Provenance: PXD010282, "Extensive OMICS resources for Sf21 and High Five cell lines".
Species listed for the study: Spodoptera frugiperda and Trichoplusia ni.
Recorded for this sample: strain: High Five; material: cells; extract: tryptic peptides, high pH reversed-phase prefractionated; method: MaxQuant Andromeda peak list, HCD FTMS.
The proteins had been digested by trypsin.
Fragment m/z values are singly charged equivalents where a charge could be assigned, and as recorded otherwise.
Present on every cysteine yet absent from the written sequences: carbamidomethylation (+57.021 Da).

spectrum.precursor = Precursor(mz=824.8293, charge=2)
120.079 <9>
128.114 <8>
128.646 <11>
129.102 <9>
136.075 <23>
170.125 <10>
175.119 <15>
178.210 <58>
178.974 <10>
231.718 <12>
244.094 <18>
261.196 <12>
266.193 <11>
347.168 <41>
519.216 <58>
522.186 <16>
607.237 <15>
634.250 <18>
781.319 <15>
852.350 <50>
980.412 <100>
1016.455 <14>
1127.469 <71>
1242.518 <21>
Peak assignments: 175.119 y1 +R; 347.168 y3 +GD; 519.216 y5 +GD; 634.250 y6 +D; 781.319 y7 +F; 852.350 y8 +A; 980.412 y10 +GA; 1127.469 y11 +F; 1242.518 y12 +D; 244.094 b3 +AGD; 522.186 b5 +YD; 120.079 immonium F; 136.075 immonium Y
Suggested sequence: AGDYDFGAAFDGDGDR 99%
Formula: C70H93N19O28; Theoretical neutral mass: 1647.6437 Da; Share of listed intensity explained: 73%; Backbone bonds with an ion: 10 of 15; Source protein: phosphoglucomutase (alpha-D-glucose-1,6-bisphosphate-dependent) (LOC113503659, A0A7E5WL71); Order not fixed by the main ion series: A1-D3, G7-A8, G12-D13, G14-D15